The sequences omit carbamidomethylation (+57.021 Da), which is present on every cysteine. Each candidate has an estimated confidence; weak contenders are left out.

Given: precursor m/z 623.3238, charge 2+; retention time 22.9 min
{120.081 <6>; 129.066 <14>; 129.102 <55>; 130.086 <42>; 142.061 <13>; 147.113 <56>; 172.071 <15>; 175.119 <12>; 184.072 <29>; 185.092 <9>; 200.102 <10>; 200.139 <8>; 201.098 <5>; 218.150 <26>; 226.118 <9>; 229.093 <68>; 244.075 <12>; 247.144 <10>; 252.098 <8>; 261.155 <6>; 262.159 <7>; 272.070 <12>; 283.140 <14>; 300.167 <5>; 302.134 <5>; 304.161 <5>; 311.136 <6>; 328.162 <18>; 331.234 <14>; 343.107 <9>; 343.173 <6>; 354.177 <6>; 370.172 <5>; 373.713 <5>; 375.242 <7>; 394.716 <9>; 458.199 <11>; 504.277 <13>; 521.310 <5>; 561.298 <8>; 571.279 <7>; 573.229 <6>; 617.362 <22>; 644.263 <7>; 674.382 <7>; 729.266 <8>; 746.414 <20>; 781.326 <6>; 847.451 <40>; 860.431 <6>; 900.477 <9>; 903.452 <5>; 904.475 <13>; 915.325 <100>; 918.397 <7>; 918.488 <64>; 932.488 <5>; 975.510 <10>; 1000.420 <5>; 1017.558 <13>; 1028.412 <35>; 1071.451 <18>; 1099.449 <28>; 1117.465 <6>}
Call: no reliable match
Observed mass: 1244.633 Da

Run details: The protease used was trypsin. Acquisition was done on Q Exactive.